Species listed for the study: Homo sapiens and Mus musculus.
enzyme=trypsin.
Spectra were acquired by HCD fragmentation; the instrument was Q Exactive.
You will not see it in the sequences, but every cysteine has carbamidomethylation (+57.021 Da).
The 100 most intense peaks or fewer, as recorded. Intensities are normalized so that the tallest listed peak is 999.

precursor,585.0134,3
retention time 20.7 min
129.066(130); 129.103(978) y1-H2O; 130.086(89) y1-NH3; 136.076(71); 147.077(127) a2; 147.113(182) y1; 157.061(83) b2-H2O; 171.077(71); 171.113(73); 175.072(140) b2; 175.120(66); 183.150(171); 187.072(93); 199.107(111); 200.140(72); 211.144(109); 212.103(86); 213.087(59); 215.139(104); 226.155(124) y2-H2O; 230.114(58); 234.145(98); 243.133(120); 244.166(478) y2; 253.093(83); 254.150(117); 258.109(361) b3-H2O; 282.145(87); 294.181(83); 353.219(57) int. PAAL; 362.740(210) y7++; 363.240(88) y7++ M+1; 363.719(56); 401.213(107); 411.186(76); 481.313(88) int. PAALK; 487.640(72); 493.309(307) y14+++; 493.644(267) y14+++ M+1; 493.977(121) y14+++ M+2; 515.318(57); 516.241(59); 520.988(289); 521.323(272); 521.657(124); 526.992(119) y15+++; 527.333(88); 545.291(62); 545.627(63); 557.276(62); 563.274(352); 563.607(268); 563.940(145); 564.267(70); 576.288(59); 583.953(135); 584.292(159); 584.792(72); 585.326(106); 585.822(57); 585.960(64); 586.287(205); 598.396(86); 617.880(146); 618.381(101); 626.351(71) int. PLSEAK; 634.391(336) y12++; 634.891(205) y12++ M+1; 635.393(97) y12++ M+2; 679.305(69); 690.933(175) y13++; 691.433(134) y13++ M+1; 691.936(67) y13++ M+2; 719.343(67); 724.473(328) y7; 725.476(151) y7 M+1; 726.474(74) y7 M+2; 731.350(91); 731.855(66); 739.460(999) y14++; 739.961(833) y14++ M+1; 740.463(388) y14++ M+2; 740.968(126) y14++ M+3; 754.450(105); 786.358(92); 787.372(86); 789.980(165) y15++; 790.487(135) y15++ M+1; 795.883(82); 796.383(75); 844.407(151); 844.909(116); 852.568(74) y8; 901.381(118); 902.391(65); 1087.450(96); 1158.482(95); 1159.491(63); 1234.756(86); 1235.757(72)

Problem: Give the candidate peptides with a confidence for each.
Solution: SSTPLSEAKKPAALKPK
Confidence in the match: firm, 99%
Next best: nothing close
Probable co-eluting peptide: KVLTGVAGEDAECHAAK, charge 3, m/z 585.96; its peaks: b6 598.396, y7 786.358, y8 901.381, y10 1087.450, y11 1158.482